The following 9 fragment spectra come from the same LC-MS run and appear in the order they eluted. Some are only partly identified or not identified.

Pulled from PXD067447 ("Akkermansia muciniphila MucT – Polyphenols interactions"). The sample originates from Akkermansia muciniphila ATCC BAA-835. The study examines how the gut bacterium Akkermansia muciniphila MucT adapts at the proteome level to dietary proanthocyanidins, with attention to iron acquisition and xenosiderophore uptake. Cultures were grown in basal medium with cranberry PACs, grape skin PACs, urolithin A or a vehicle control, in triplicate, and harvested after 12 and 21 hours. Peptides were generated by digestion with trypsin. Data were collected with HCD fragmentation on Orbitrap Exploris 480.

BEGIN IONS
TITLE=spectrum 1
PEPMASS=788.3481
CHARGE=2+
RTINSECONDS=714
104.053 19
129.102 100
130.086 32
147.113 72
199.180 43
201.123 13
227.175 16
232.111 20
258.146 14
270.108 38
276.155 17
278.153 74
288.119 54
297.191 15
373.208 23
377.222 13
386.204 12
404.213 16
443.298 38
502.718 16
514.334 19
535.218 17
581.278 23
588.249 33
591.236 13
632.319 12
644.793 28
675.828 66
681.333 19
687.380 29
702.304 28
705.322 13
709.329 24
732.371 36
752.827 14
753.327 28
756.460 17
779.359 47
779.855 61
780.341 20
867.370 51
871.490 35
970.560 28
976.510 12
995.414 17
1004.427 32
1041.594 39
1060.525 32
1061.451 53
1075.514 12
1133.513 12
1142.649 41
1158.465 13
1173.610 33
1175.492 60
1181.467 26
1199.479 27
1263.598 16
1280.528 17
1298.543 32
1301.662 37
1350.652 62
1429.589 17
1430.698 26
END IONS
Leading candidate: ATDINGHNGDCTVMK, probability 99%
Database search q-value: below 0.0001
Source protein: Aspartyl protease (Amuc_0473, B2UNU1)
Organism: Akkermansia muciniphila
Order not fixed by the main ion series: G9-D10, C11-T12
Peak identities:
ion	m/z
y1	147.113
y2	278.153
y3	377.222
y5	581.278
y7	753.327
y8	867.370
y9	1004.427
y9 2+	502.718
y10	1061.451
y11	1175.492
y11 2+	588.249
y12 2+	644.793
y13 2+	702.304
y14 2+	752.827
b3	288.119
b7	709.329
b10	995.414
b12	1199.479
b13	1298.543
b14	1429.589
y1-H2O	129.102
y1-NH3	130.086
y11-NH3	1158.465
b3-H2O	270.108
b12-H2O	1181.467
b12-H2O 2+	591.236
b13-H2O	1280.528
a7	681.333
internal TV	201.123
Imm-M	104.053
Another precursor seems to contribute: SDCKTAVDLEAPAKK, charge 2, m/z 788.41; its peaks: y4 443.298, y5 514.334, b5 535.218, b7 705.322, y7 756.460, y8 871.490, y9 970.560, y10 1041.594, b11 1133.513, y11 1142.649

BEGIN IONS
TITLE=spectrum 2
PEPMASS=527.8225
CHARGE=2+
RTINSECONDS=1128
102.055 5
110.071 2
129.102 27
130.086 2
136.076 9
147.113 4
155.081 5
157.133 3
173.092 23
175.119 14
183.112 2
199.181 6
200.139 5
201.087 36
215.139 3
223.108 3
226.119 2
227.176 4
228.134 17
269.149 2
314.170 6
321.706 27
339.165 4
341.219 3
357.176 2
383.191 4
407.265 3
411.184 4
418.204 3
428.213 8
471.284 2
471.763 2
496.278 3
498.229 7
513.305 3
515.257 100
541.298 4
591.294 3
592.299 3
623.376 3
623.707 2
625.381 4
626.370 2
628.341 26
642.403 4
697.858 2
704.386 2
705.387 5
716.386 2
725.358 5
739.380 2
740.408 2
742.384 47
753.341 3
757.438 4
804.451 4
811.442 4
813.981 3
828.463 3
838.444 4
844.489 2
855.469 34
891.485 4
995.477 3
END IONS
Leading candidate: LLADPTRLR, probability 90%
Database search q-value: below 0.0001
Source protein: Transcriptional regulator, ArsR family (Amuc_1067, B2UR08)
Organism: Akkermansia muciniphila
Order not fixed by the main ion series: P5-L8
Peak identities:
ion	m/z
y1	175.119
y5	642.403
y5 2+	321.706
y6	757.438
y7	828.463
y8 2+	471.284
b2	227.176
y5-NH3	625.381
y6-NH3	740.408
y7-NH3	811.442
a2	199.181

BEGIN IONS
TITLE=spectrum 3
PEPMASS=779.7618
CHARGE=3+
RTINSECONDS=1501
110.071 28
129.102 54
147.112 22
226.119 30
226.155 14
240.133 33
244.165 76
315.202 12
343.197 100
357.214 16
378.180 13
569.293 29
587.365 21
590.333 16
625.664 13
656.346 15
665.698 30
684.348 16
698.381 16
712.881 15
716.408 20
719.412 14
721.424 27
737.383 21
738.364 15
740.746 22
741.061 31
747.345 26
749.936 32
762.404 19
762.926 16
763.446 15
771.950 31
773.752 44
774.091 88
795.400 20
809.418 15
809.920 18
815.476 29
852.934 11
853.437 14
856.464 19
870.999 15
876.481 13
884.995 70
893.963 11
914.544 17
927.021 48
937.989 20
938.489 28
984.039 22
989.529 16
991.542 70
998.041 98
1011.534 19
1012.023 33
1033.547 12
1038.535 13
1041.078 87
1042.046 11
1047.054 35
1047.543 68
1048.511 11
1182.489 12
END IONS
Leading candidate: DRLLRPANVVVAHTPEPEPQV, probability 60%
Peak identities:
ion	m/z
y3	343.197
y5	569.293
b13 2+	721.424
b14 2+	771.950
b16 2+	884.995
b18 2+	998.041
b16-NH3 2+	876.481
b18-NH3 2+	989.529
precursor-H2O 3+	773.752
precursor-NH3 3+	774.091
Imm-H	110.071

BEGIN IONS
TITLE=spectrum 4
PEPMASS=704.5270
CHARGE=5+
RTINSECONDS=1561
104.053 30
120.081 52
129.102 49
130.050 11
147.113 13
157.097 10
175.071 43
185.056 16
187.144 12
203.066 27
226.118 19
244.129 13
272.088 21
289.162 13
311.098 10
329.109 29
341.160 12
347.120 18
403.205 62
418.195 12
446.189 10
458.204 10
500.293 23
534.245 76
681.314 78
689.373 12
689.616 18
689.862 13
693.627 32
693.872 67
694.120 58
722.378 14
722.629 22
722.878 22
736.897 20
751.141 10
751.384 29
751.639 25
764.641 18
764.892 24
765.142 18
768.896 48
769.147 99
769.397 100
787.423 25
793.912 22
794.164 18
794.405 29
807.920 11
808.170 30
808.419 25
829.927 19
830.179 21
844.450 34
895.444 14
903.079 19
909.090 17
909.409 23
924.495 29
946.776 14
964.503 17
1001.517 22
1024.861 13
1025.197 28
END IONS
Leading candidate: MPQTGEEAESPQKGDSWQHKGDTVTLFMNGGR, probability 60%
Peak identities:
ion	m/z
y3	289.162
y4	403.205
y5	534.245
y6	681.314
y6 2+	341.160
y7	794.405
y8	895.444
b4	458.204
b25 3+	909.090
b26 3+	946.776
Imm-M	104.053
Imm-F	120.081

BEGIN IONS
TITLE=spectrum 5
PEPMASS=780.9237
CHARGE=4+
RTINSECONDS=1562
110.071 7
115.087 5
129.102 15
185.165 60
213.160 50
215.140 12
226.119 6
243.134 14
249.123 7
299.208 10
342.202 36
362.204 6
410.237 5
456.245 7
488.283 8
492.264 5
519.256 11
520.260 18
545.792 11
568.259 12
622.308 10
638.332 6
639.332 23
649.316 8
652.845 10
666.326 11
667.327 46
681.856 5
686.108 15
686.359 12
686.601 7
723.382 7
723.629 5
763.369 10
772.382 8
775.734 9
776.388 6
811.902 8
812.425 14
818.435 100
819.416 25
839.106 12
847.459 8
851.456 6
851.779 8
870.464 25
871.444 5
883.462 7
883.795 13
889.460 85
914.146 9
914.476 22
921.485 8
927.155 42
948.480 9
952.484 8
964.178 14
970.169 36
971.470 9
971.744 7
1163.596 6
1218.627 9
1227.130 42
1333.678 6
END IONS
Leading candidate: VLELGGVPTTHIRNLTDVDDKTIRDSQK, probability 90%
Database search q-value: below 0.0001
Source protein: Cysteine--tRNA ligase (cysS, B2UQX2)
Organism: Akkermansia muciniphila
Order not fixed by the main ion series: V1-L2, P8-I12, R13-D17, V18-D19, T22-D25, S26-K28
Peak identities:
ion	m/z
y3	362.204
y7	847.459
y8 2+	488.283
y9 2+	545.792
y11 2+	652.845
y16 2+	952.484
y21 2+	1227.130
y21 3+	818.435
y22 3+	851.456
y23 3+	870.464
y24 2+	1333.678
y24 3+	889.460
y25 3+	927.155
y26 3+	970.169
b2	213.160
b3	342.202
y1-H2O	129.102
y21-NH3 2+	1218.627
a2	185.165
internal LT	215.140
internal LE	243.134
Imm-H	110.071

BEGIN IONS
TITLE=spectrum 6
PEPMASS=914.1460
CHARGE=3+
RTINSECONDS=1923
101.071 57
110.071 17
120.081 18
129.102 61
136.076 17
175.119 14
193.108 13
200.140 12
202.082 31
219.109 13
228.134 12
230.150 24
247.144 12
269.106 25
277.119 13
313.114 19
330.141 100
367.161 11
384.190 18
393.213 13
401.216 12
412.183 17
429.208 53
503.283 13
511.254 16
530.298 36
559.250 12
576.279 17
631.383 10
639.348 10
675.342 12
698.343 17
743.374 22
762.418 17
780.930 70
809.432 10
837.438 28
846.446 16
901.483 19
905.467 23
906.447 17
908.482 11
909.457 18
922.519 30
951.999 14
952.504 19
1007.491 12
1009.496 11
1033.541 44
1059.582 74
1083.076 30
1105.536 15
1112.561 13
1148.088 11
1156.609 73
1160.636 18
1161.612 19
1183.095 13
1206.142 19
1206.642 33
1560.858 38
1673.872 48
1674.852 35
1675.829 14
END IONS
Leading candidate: SNQVFVYTKPGMDITPTVMKELNK, probability 90%
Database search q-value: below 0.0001
Source protein: Outer membrane chaperone Skp (OmpH) (Amuc_0405, B2UND1)
Organism: Akkermansia muciniphila
Order not fixed by the main ion series: S1-N2, P10-I14, P16-V18, E21-K24
Peak identities:
ion	m/z
y4	503.283
y5	631.383
y6	762.418
y9	1059.582
y9 2+	530.298
y10	1160.636
y15	1673.872
y15 2+	837.438
y16 2+	901.483
y17 2+	951.999
y18 2+	1033.541
y19 2+	1083.076
y20 2+	1156.609
y21 2+	1206.142
b2	202.082
b3	330.141
b4	429.208
b5	576.279
b6	675.342
y1-H2O	129.102
y20-NH3 2+	1148.088
b3-NH3	313.114
b4-NH3	412.183
b5-NH3	559.250
a4	401.216
internal QV-CO	200.140
internal QV	228.134
internal TK	230.150
internal VF	247.144
internal YTK	393.213
internal FVYT	511.254
Imm-Q	101.071
Imm-F	120.081
Imm-Y	136.076
y17 2+ M+1	952.504
y21 2+ M+1	1206.642

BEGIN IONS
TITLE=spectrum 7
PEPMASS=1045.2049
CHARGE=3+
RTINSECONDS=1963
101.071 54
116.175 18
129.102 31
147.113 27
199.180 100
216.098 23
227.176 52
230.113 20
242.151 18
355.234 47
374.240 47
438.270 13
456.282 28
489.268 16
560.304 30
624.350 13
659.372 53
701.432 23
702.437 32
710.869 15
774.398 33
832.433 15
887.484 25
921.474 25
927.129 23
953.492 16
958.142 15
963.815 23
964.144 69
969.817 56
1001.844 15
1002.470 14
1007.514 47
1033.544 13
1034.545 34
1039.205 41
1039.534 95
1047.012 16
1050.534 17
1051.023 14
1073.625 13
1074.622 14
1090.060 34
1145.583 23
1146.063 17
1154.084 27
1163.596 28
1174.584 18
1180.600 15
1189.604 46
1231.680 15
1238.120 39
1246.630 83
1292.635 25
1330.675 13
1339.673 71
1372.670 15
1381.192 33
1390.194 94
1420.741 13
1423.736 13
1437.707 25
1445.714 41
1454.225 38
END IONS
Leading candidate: ILQTWNAQSWNKKDKEEFLDVADNLK, probability 99%
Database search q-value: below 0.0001
Source protein: Alpha-2-macroglobulin domain protein (Amuc_1565, B2ULJ9)
Organism: Akkermansia muciniphila
Order not fixed by the main ion series: S9-W10, N11-K12, K13-D14
Peak identities:
ion	m/z
y1	147.113
y3	374.240
y4	489.268
y5	560.304
y6	659.372
y7	774.398
y8	887.484
y9	1034.545
y10	1163.596
y11	1292.635
y12	1420.741
y12 2+	710.869
y14 2+	832.433
y16 2+	953.492
y18 2+	1090.060
y19 2+	1154.084
y20 2+	1189.604
y21 2+	1246.630
y22 2+	1339.673
y23 2+	1390.194
y23 3+	927.129
y24 2+	1454.225
y24 3+	969.817
y25 3+	1007.514
b2	227.176
b3	355.234
b4	456.282
b17 2+	1050.534
b19 2+	1180.600
b20 2+	1238.120
b24 2+	1437.707
y1-H2O	129.102
y10-H2O	1145.583
y23-H2O 2+	1381.192
y24-NH3 2+	1445.714
b4-H2O	438.270
b5-H2O	624.350
a2	199.180
precursor-H2O 3+	1039.205
precursor-NH3 3+	1039.534
internal QS	216.098
internal QT	230.113
internal LQ	242.151
Imm-Q	101.071

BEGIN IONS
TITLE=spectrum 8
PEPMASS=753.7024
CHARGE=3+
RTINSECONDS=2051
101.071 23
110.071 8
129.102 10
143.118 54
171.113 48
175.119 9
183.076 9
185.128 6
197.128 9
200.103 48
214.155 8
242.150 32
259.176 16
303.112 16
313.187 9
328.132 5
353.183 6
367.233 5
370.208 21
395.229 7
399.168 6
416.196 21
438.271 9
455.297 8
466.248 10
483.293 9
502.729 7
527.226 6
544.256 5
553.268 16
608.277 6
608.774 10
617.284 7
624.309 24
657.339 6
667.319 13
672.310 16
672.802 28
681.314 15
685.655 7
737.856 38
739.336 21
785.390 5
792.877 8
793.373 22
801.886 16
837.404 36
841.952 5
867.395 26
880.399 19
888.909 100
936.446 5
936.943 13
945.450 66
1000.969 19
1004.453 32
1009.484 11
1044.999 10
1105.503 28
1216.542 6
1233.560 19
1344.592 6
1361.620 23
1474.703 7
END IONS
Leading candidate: GLAQLCAQIQQTHQDASGSFR, probability 99%
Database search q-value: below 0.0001
Source protein: RNA polymerase sigma factor SigA (sigA, B2UM02)
Organism: Akkermansia muciniphila
Order not fixed by the main ion series: G1-L2, S17-F20
Peak identities:
ion	m/z
y1	175.119
y5	553.268
y6	624.309
y7	739.336
y8	867.395
y9	1004.453
y9 2+	502.729
y10	1105.503
y11	1233.560
y11 2+	617.284
y12	1361.620
y12 2+	681.314
y13	1474.703
y13 2+	737.856
y14 2+	801.886
y15 2+	837.404
y16 2+	888.909
y17 2+	945.450
y18 2+	1009.484
y19 2+	1044.999
b2	171.113
b3	242.150
b4	370.208
b5	483.293
b7	657.339
b8	785.390
y11-NH3	1216.542
y11-H2O 2+	608.277
y11-NH3 2+	608.774
y12-NH3	1344.592
y12-H2O 2+	672.310
y12-NH3 2+	672.802
y14-H2O 2+	792.877
y14-NH3 2+	793.373
y16-NH3 2+	880.399
y17-H2O 2+	936.446
y17-NH3 2+	936.943
y18-NH3 2+	1000.969
b4-NH3	353.183
a2	143.118
a3	214.155
a5	455.297
internal LA	185.128
internal AQ	200.103
internal CAQ	303.112
internal LAQ	313.187
internal AQLC	416.196
Imm-Q	101.071
Imm-H	110.071

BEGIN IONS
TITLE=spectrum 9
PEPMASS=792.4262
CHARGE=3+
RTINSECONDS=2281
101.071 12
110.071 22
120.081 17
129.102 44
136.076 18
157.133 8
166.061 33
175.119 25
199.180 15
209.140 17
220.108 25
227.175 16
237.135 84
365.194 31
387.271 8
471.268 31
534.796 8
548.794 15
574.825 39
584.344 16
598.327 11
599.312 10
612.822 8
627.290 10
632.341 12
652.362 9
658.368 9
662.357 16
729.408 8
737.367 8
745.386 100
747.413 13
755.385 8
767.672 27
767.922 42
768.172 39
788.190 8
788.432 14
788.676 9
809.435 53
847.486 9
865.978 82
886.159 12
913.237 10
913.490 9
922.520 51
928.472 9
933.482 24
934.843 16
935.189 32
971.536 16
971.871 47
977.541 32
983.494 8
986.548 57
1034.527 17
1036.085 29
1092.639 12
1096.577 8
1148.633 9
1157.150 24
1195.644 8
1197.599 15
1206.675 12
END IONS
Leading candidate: LIVATDAPGLQVYTGEYLPQAR, probability 90%
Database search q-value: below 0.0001
Source protein: Aldose 1-epimerase (Amuc_1309, B2URP8)
Organism: Akkermansia muciniphila
Order not fixed by the main ion series: V3-V12, G15-E16, P19-A21
Peak identities:
ion	m/z
y1	175.119
y4	471.268
y5	584.344
y6	747.413
y8	933.482
y9	1034.527
y10	1197.599
b2	227.175
a2	199.180
Imm-Q	101.071
Imm-Y	136.076
Another precursor seems to contribute: VHQFDKVELVQILKPEDSFRELEVLR, charge 4, m/z 792.44; its peaks: b2 237.135, b3 365.194, y3 387.271, b5 627.290, b6 755.385, b8 983.494, b9 1096.577, b10 1195.644